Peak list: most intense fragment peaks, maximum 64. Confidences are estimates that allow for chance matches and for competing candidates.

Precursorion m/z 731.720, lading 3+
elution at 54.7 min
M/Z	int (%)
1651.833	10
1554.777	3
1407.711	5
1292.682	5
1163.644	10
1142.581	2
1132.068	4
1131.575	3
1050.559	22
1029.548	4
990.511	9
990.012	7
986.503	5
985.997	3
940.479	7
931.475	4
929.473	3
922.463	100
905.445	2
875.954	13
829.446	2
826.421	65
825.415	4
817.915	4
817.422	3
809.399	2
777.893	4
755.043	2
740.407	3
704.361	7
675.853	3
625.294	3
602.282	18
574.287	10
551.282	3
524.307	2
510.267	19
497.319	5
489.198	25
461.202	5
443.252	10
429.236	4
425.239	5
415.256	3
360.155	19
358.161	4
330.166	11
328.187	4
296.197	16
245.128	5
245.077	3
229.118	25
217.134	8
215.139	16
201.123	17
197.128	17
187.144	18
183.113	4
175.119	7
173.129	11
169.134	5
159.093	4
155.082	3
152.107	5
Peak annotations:
175.119,y1 +R
510.267,y4 +ATY
625.294,y5 +D
825.415,y7 +SL
922.463,y8 +P
1050.559,y9 +K
1163.644,y10 +L
1292.682,y11 +E
1407.711,y12 +D
704.361,y12++
1554.777,y13 +F
777.893,y13++
1651.833,y14 +P
826.421,y14++
875.954,y15++ +V
940.479,y16++ +E
990.012,y17++ +V
215.139,b2 +LT
443.252,b4 +VE
905.445,y8-NH3
817.422,y14-H2O++
931.475,y16-H2O++
197.128,b2-H2O
296.197,b3-H2O
425.239,b4-H2O
524.307,b5-H2O
187.144,a2
415.256,a4
173.129,int TV-CO
183.113,int TV-H2O
201.123,int TV
217.134,int PF-CO
229.118,int VE
245.077,int DE
245.128,int PF
328.187,int VEV
330.166,int TVE
358.161,int DEL
360.155,int PFD
429.236,int TVEV
489.198,int PFDE
602.282,int PFDEL
990.511,y17++ isotope
Call: LTVEVPFDELKPSLDATYR
Confidence: firm
Elemental formula: C100H157N23O32 | Theoretical neutral mass: 2192.1365 Da | Explained intensity: 88% | Order not shown by the fragments: L1-T2, S13-L14, A16-Y18

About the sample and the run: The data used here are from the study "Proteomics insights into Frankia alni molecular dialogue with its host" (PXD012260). Sample organism: Frankia alni ACN14a. Conditions of this sample: strain: ACN14a. The proteins underwent trypsin digestion. Instrument = Q Exactive.